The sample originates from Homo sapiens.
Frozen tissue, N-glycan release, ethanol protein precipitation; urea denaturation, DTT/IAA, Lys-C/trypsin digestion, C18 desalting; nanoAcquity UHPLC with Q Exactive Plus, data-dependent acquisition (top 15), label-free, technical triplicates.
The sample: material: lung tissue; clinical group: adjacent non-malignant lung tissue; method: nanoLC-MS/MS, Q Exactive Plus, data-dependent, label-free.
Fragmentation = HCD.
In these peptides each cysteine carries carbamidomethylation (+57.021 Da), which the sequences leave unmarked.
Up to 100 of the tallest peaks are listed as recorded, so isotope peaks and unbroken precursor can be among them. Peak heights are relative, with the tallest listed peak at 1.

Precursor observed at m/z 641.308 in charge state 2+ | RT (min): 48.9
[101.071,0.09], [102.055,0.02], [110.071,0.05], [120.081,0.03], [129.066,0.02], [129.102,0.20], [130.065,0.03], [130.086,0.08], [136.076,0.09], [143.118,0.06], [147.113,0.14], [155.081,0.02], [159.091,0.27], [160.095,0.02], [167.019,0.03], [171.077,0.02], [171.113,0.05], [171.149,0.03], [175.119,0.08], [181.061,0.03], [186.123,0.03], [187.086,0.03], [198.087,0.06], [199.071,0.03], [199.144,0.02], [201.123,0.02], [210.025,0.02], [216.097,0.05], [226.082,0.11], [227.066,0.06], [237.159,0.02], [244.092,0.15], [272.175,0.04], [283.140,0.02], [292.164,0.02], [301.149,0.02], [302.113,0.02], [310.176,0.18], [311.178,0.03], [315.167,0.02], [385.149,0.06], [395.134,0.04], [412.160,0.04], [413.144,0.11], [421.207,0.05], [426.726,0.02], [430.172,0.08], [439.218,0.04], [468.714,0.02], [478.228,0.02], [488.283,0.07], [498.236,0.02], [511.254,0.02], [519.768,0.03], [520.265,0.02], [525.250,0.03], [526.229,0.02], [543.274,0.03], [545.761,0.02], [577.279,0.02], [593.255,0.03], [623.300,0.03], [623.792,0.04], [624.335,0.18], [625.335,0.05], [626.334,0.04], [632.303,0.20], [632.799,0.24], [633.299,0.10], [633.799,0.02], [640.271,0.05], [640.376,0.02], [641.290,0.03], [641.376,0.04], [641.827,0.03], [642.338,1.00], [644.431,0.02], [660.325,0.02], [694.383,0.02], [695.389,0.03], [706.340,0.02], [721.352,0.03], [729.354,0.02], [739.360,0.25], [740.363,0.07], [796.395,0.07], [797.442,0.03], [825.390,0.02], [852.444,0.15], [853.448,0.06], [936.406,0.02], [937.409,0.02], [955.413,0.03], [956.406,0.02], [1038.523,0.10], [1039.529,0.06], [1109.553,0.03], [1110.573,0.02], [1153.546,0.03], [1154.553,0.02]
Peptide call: QDWLN[Deamidated]GKEYK
Reliability: 0.99
Runners-up: -
Chemical formula: C58H84N14O19
Cleavages seen: 8 of 9
Order not shown by the fragments: G6-K7
What each peak is: 147.113 -> y1, 310.176 -> y2, 439.218 -> y3, 624.335 -> y5, 739.360 -> y6, 852.444 -> y7, 426.726 -> y7(2+), 1038.523 -> y8, 519.768 -> y8(2+), 1153.546 -> y9, 577.279 -> y9(2+), 244.092 -> b2, 430.172 -> b3, 129.102 -> y1-18, 130.086 -> y1-17, 292.164 -> y2-18, 421.207 -> y3-18, 721.352 -> y6-18, 511.254 -> y8-17(2+), 226.082 -> b2-18, 227.066 -> b2-17, 412.160 -> b3-18, 413.144 -> b3-17, 525.250 -> b4-18, 526.229 -> b4-17, 825.390 -> b7-18, 955.413 -> b8-17, 101.071 -> a1, 216.097 -> a2, 632.303 -> prec-18(2+), 632.799 -> prec-17(2+), 186.123 -> internal GK, 301.149 -> internal N[Deamidated]GK, 302.113 -> internal DW, 315.167 -> internal GKE, 478.228 -> internal GKEY, 102.055 -> Imm-E, 136.076 -> Imm-Y, 159.091 -> Imm-W, 160.095 -> Imm-W 13C, 311.178 -> y2 13C, 520.265 -> y8(2+) 13C, 625.335 -> y5 13C, 626.334 -> y5 13C2, 633.299 -> prec-17(2+) 13C, 633.799 -> prec-17(2+) 13C2, 740.363 -> y6 13C, 853.448 -> y7 13C, 1039.529 -> y8 13C, 1154.553 -> y9 13C